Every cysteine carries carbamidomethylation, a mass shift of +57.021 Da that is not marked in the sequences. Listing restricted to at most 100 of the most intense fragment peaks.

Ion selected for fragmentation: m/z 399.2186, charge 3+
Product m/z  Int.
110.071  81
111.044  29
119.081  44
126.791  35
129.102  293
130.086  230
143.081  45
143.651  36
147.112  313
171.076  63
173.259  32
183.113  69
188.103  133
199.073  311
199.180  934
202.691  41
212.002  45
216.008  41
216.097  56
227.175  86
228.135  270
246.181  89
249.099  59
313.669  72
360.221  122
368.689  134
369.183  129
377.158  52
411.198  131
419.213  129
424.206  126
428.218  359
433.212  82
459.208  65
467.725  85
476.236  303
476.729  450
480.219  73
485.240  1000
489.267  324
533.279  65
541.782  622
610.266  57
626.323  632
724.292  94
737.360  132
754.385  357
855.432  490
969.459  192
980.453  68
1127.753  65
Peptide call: IINTQHENVK - high, 99%
Modified residues: none
Calculated monoisotopic mass: 1194.6357 Da
Cleavages seen: 9 of 9
Source protein: Glycerol-3-phosphate dehydrogenase [NAD(+)], cytoplasmic (GPD1, P21695)
Residues: 53-62
Fragment ions: 485.240 y8++; 199.180 a2; 626.323 y5; 541.782 y9++; 855.432 y7; 476.729 y8-NH3++; 428.218 y7++; 754.385 y6; 489.267 y4; 147.112 y1; 476.236 y8-H2O++; 129.102 y1-H2O; 228.135 int(IN); 130.086 y1-NH3; 368.689 y6-H2O++; 188.103 int(NT-CO); 737.360 y6-NH3; 369.183 y6-NH3++; 419.213 y7-H2O++; 360.221 y3; 246.181 y2; 227.175 b2; 110.071 Imm-H; 480.219 int(HENV); 313.669 y5++; 216.097 int(NT)

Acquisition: The sample was sourced from Homo sapiens. Method used for fragmentation: HCD.